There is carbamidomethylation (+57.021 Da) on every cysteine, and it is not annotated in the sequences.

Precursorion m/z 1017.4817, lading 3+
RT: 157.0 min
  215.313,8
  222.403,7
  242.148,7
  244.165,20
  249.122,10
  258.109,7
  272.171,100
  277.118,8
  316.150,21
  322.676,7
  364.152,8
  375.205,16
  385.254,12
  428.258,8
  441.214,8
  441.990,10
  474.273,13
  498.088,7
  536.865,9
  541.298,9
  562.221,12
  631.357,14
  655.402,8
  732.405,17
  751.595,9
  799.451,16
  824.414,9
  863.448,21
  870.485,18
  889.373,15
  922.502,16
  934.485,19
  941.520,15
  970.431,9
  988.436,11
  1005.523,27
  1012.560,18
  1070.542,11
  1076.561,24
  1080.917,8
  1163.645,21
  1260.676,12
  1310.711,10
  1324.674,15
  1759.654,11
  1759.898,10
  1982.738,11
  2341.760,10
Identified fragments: 272.171 y2 | 385.254 y3 | 631.357 y5 | 732.405 y6 | 863.448 y7 | 934.485 y8 | 1005.523 y9 | 1076.561 y10 | 1324.674 y12 | 316.150 b3 | 562.221 b5 | 889.373 b9 | 988.436 b10 | 799.451 y7-CH4SO | 870.485 y8-CH4SO | 941.520 y9-CH4SO | 1012.560 y10-CH4SO | 1260.676 y12-CH4SO | 970.431 b10-H2O | 249.122 internal TF | 277.118 internal FE | 364.152 internal SFE
Interpretation: SLDMDGNGVVSFEEFVTFAAAMTM(ox)VLPR
Match confidence: probable
Share of listed intensity explained: 61%
Bond coverage: 13 of 27
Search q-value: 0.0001
From protein: EF-hand domain-containing protein (A0A671W847)
Taxon: Sparus aurata
Measured neutral mass: 3049.423 Da
Order taken from the database: S1-D3, M4-D5, G6-V9, S11-V16, T17-F18, M24-V25, P27-R28
Looks chimeric with: GLVDGVTEADLVEALQEFGAISYVVVMPK (3+, m/z 1017.20): 244.165 y2 | 375.205 y3 | 474.273 y4 | 541.298 b6 | 922.502 y8 | 1070.542 b11 | 1163.645 y11 | 1310.711 y12

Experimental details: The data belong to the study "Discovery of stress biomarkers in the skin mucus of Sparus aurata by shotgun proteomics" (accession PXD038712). Taxon: Sparus aurata. Skin mucus diluted, solubilised with DTT/EDTA buffer, cleaned up with a 2D clean-up kit, SP3 preparation, trypsin/LysC digestion; nanoLC C18 (50 cm) on Q Exactive, positive DDA top-10 HCD. Recorded for this sample: material: skin mucus; treatment: hypoxia. The proteins had been digested by trypsin. Data were collected on Q Exactive.